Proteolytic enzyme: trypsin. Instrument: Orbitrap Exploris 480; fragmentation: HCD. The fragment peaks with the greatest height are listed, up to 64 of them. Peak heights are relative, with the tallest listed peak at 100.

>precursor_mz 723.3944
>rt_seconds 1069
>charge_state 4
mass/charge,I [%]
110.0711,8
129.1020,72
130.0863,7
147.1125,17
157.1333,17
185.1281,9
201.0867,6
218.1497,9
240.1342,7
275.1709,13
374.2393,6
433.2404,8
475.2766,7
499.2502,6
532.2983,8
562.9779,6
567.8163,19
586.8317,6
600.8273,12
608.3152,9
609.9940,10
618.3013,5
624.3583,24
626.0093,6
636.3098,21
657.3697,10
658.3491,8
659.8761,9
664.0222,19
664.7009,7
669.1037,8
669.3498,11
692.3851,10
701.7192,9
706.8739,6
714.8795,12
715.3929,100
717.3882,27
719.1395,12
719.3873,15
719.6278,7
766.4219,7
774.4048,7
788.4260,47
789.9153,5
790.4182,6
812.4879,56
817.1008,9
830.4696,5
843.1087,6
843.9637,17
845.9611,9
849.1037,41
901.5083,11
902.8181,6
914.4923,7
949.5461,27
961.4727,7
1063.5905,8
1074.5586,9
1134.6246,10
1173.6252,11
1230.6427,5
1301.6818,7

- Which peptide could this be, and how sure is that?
  AIEKKGEGIHHIAFKTNDIAGNISQAK 0.99

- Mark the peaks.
  y1-H2O = 129.10, y8 = 788.43, y7 = 717.39, b18+++ = 664.02, a2 = 157.13, y1 = 147.11, precursor-NH3++++ isotope = 719.39, b11++ = 600.83, precursor-NH3++++ = 719.14, y9 = 901.51, b12++ = 657.37, y17+++ = 609.99, b19+++ = 701.72, y23+++ = 817.10, b2 = 185.13, y2 = 218.15, y16++ = 845.96, Imm-H = 110.07, y4 = 433.24, b10 = 1063.59, b10++ = 532.30, y22+++ = 774.40, y17++ = 914.49, b14++ = 766.42, y1-NH3 = 130.09, y25+++ = 902.82, b15++ = 830.47

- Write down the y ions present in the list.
  y1, y2, y4, y7, y8, y9, y16, y17, y22, y23 and y25.

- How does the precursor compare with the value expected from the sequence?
  Compared with the calculated m/z (723.3938), the error amounts to +0.8 ppm.

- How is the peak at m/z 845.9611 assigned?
  The annotation at m/z 845.9611 is y16++, which stands for the last 16 residues (IAFKTNDIAGNISQAK), charge 2+.

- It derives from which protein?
  Methylmalonyl-CoA epimerase (Amuc_0200, B2UM95), residues 68 to 94.